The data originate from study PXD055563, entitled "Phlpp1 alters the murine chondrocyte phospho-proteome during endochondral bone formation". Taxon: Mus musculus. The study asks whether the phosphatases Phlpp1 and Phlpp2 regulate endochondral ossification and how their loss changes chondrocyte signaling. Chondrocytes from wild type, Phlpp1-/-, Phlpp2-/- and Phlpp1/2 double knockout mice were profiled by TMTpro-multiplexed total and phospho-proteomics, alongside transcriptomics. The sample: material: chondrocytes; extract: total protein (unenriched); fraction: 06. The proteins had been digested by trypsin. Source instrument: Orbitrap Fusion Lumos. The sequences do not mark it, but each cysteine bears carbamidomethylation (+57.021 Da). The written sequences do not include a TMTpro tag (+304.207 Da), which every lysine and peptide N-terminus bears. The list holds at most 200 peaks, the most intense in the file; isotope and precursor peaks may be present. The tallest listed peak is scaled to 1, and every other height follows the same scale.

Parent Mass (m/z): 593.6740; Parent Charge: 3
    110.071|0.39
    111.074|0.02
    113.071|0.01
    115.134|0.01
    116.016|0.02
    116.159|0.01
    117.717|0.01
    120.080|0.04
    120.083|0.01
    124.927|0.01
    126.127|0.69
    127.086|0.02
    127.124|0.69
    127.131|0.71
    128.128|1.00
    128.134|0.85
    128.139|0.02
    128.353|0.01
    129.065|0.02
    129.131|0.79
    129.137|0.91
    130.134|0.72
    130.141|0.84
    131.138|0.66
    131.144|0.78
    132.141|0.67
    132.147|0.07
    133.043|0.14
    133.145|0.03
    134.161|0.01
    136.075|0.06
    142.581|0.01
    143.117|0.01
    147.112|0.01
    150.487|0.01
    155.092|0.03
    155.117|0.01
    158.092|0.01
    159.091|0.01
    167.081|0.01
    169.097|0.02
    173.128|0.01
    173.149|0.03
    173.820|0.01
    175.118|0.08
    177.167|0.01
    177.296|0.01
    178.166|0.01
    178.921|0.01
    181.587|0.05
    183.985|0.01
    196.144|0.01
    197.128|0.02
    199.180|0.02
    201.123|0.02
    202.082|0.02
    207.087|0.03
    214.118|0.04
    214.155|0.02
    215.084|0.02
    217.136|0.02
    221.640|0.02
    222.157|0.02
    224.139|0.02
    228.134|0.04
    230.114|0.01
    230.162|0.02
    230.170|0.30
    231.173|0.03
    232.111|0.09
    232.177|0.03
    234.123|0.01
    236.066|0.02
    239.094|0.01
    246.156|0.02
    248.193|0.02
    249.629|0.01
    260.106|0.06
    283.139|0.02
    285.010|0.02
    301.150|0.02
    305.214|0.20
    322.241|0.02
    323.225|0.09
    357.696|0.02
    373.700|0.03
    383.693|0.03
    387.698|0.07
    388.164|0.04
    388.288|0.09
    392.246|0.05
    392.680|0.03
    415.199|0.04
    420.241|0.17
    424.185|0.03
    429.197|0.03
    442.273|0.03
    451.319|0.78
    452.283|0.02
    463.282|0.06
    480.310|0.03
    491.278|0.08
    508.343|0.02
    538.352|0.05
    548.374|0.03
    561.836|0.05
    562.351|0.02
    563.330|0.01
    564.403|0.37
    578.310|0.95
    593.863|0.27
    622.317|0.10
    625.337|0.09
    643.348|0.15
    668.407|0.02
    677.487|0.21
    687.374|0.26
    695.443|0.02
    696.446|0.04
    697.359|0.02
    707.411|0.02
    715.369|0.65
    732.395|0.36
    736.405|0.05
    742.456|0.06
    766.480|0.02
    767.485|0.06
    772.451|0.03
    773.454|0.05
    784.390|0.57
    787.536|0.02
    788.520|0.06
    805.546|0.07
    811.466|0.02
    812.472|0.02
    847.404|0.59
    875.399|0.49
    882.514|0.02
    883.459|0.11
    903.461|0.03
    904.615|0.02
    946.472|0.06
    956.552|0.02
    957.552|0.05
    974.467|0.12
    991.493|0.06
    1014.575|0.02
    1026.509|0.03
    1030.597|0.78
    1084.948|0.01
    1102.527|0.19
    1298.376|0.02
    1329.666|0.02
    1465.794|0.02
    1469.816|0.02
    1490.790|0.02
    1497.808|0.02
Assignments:
128.128  reporter ion
578.310  b3
129.137  reporter ion
128.134  reporter ion
130.141  reporter ion
129.131  reporter ion
451.319  y1
131.144  reporter ion
130.134  reporter ion
127.131  reporter ion
126.127  reporter ion
127.124  reporter ion
132.141  reporter ion
131.138  reporter ion
715.369  b4
847.404  a5
875.399  b5
110.071  H immonium
564.403  y2
687.374  a4
677.487  y3
305.214  intact tag
1102.527  b7
133.043  C(cam) immonium
974.467  b6
232.111  internal CV-CO
805.546  y4
132.147  reporter ion
463.282  b2
260.106  internal CV
946.472  a6
788.520  y4-NH3
392.246  b1
228.134  internal VQ
388.164  internal CVQ
429.197  b5-H2O^2
133.145  reporter ion
787.536  y4-H2O
904.615  y5
128.139  reporter ion
697.359  b4-H2O
111.074  H immonium M+1
134.161  reporter ion
Ranked matches:
#1 SADHCVQLIK | high
Chemical formula: C65[13C]14H133N17[15N]4O22S
Calculated mass: 1778.0006 Da
Share of listed intensity explained: 73%
Bond coverage: 9 of 9
Protein match: Melanotransferrin (Meltf, Q9R0R1)
Protein positions: 59-68
Species: Mus musculus
Observed mass: 1778.000 Da
Cleavage: one end was not made by the enzyme
Stretches of unproven order: none